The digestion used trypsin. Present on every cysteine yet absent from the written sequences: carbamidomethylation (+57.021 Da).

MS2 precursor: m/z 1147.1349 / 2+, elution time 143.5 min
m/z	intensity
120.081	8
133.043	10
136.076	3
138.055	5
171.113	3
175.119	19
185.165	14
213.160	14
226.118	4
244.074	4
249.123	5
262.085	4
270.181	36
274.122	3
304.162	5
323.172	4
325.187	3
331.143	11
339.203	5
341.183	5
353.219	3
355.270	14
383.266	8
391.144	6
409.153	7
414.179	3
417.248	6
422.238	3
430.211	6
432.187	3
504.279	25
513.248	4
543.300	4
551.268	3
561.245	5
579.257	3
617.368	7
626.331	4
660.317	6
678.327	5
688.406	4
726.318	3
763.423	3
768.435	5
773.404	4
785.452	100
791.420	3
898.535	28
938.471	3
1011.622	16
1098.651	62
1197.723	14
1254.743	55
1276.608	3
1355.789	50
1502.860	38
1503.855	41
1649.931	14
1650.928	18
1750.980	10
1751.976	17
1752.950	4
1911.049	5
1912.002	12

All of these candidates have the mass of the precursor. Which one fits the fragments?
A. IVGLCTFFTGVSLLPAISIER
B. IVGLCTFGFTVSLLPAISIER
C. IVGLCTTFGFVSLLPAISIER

A, sequence IVGLCTFFTGVSLLPAISIER. b and y ions that find a matching peak: 22 for A, 19 for B and 17 for C.

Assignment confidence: near certain
Matched peaks:
mz,ion
120.081,imm F
133.043,imm C(cam)
171.113,internal-GL
175.119,y(1)
185.165,a(2)
213.160,b(2)
244.074,internal-CT-H2O
249.123,internal-TF
262.085,internal-CT
270.181,b(3)
274.122,internal-LC
304.162,y(2)
331.143,internal-GLC
355.270,a(4)
383.266,b(4)
391.144,internal-CTF-H2O
409.153,internal-CTF
417.248,y(3)
430.211,internal-VGLC
504.279,y(4)
543.300,b(5)
617.368,y(5)
626.331,b(6)-H2O
688.406,y(6)
763.423,a(7)
768.435,y(7)-NH3
773.404,b(7)-H2O
785.452,y(7)
791.420,b(7)
898.535,y(8)
938.471,b(8)
1011.622,y(9)
1098.651,y(10)
1197.723,y(11)
1254.743,y(12)
1355.789,y(13)
1502.860,y(14)
1503.855,y(14)+i
1649.931,y(15)
1650.928,y(15)+i
1750.980,y(16)
1751.976,y(16)+i